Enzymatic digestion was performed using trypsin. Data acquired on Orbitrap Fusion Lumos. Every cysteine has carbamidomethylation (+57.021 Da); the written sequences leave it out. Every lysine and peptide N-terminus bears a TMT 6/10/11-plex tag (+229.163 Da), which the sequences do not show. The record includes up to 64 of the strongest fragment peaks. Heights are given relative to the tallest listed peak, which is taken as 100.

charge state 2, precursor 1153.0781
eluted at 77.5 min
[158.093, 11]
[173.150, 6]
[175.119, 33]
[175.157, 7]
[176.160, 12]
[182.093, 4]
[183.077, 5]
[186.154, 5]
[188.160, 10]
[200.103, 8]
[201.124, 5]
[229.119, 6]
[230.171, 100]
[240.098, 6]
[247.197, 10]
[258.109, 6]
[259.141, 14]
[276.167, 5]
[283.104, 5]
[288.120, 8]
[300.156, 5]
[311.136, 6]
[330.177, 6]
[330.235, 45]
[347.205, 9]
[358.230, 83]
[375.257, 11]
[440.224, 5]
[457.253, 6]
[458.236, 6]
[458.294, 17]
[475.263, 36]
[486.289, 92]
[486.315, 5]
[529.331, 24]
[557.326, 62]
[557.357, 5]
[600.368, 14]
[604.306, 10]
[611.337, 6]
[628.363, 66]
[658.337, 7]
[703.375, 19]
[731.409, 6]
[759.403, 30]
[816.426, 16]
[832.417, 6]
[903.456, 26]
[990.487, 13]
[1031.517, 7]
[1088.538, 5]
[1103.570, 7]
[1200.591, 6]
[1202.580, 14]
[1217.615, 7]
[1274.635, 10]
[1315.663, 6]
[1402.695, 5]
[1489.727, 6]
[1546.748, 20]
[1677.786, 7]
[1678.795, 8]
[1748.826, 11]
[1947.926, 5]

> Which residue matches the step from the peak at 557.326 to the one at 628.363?
Measured gap 71.037 versus residue mass 71.037: a match to alanine (A).

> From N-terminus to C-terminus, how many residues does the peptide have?
It has 20 residues.

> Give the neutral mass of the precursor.
Neutral mass: 2304.142 Da; formula: (m/z − 1.00728) × 2.

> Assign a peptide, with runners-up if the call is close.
{"QQAAMGSQGNLSAEVEQATR": "confident"}

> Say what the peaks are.
whole tag: 230.17
b2: 486.29
b1: 358.23
b4: 628.36
b3: 557.33
a1: 330.24
y4: 475.26
y1: 175.12
b5: 759.40
b7: 903.46
a3: 529.33
y15: 1546.75
y6: 703.38
a2: 458.29
b6: 816.43
y2-NH3: 259.14
b10: 1202.58
a4: 600.37
y9: 990.49
y1-NH3: 158.09
y17: 1748.83
y12: 1274.64
y5: 604.31
y3: 347.21
int. SAE: 288.12
int. QA: 200.10
y16 isotope: 1678.80
b8: 1031.52
y10: 1103.57
y11: 1217.62
y16: 1677.79
b4-NH3: 611.34
a5: 731.41
y14: 1489.73
y4-NH3: 458.24
y7: 832.42
y11-NH3: 1200.59
int. EQ-H2O: 240.10
int. EQ: 258.11
y4-H2O: 457.25
b11: 1315.66
y3-NH3: 330.18
int. EV: 229.12
b9: 1088.54
y2: 276.17
b12: 1402.70
y19: 1947.93
int. AEV: 300.16
int. LS: 201.12